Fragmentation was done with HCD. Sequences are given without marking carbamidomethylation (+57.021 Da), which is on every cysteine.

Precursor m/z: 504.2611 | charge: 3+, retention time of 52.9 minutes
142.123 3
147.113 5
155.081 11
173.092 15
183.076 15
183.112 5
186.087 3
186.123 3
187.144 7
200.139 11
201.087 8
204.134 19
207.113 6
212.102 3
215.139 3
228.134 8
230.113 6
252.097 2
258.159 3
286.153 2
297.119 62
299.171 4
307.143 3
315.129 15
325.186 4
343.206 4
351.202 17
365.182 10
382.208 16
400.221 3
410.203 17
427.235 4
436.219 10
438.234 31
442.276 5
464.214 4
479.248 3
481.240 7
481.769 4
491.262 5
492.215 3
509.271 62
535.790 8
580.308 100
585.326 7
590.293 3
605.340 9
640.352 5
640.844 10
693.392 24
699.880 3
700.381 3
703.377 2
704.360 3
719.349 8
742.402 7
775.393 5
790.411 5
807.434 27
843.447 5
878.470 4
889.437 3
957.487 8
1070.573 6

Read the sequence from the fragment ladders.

For precursor m/z 504.2611 and charge 3+: neutral mass 1509.761 Da.

y series, read from the C-terminus, starting from water plus a proton (19.018):
y1 147.113: +128.095 = K
y2 204.134: +57.021 = G
y3 351.202: +147.068 = F
y4 438.234: +87.032 = S
y5 509.271: +71.037 = A
y6 580.308: +71.037 = A
y7 693.392: +113.084 = L/I
y8 807.434: +114.042 = N
y9 878.470: +71.036 = A
MH+ - last y ion: 632.30 = residues left unassigned

So far the sequence reads [632.30]ANLAASFGK, with masses in place of the unread parts. Leu and Ile weigh the same, so both are written L.

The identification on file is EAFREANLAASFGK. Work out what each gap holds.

632.30 Da is EAFRE, whose residues add up to 632.292.
Total: 1509.758 Da calculated, 1509.761 Da from the precursor.

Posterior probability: 99%
Fragment ions: 147.113 -> y1 | 173.092 -> a2 | 183.076 -> b2-H2O | 186.087 -> AN internal | 186.123 -> y2-H2O | 200.139 -> NL-CO internal | 201.087 -> b2 | 204.134 -> y2 | 212.102 -> AAS-H2O internal | 228.134 -> NL internal | 230.113 -> AAS internal | 297.119 -> EAN-H2O internal | 299.171 -> ANL internal | 315.129 -> EAN internal | 351.202 -> y3 | 438.234 -> y4 | 491.262 -> y5-H2O | 509.271 -> y5 | 580.308 -> y6 | 693.392 -> y7 | 790.411 -> y8-NH3 | 807.434 -> y8 | 878.470 -> y9